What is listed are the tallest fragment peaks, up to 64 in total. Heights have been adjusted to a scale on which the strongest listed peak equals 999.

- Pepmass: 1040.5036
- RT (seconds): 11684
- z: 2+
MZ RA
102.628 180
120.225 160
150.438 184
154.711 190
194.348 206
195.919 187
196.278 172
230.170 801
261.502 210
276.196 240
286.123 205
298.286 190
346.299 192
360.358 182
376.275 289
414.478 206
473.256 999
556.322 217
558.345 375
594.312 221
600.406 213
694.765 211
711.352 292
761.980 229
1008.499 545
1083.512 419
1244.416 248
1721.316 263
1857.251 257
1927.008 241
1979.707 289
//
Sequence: [+229.1629]-GADIM[+15.9949]YTGTVDC[+45.9877]WK[+229.1629], fairly high, 90%
Mods: a TMT 6/10/11-plex tag on the N-terminus, oxidation on M5, methylthio (MMTS) blocking on C12 and a TMT 6/10/11-plex tag on K14 | Elemental formula: C85[13C]8H144N18[15N]2O27S3 | Precursor mass error: +2.2 ppm | Matched intensity: 38% | Bond coverage: 4 of 13 | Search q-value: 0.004
Peak annotations: 376.275 is y_1 | 711.352 is y_3 | 1083.512 is y_7 | 473.256 is b_3 | 1008.499 is y_6-18 | 230.170 is intact tag

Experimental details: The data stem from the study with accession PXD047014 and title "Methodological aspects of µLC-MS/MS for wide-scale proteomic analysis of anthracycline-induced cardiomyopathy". Source organism: Oryctolagus cuniculus. LV myocardium lysed in SDC/urea, TCEP/MMTS, acetone precipitation, Lys-C/trypsin digestion, TMT 10-plex labelling and pooling, high-pH reversed-phase fractionation, microflow (HALO C18, 1 mm) or nanoflow LC on Q Exactive Plus, positive mode MS2. Sample details: strain: New Zealand White; material: left ventricular myocardium; tmt channels: daunorubicin-treated and saline control, 3 animals each. Proteins were subjected to digestion with trypsin. The data were collected using HCD fragmentation.